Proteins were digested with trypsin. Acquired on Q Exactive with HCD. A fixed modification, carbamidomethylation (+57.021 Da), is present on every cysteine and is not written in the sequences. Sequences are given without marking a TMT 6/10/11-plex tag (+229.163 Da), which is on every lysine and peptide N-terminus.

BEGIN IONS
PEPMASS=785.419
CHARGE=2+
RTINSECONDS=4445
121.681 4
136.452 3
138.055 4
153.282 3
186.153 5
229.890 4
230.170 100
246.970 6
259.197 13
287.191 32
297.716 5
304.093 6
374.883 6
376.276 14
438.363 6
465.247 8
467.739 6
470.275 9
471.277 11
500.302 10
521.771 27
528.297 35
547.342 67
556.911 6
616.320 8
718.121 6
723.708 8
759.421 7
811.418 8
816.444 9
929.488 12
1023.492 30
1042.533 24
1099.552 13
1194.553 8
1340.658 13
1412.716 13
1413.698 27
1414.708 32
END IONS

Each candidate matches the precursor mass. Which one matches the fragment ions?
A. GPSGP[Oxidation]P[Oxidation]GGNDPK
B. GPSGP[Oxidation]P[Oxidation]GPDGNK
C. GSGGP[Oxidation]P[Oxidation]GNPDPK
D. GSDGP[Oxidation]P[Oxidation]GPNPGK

GPSGP[Oxidation]P[Oxidation]GPDGNK, choice B.

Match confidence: good, 90%
Explained peaks:
ion	m/z
tag ion	230.170
y3+	547.342
b4+	528.297
b1+	287.191
b9+	1023.492
y8++	521.771
y8+	1042.533
y1+	376.276
a1+	259.197
y9+	1099.552
y7+	929.488
b3+	471.277
a4+	500.302
y6+	816.444
b11+	1194.553
y7++	465.247
b7+	811.418
y5+	759.421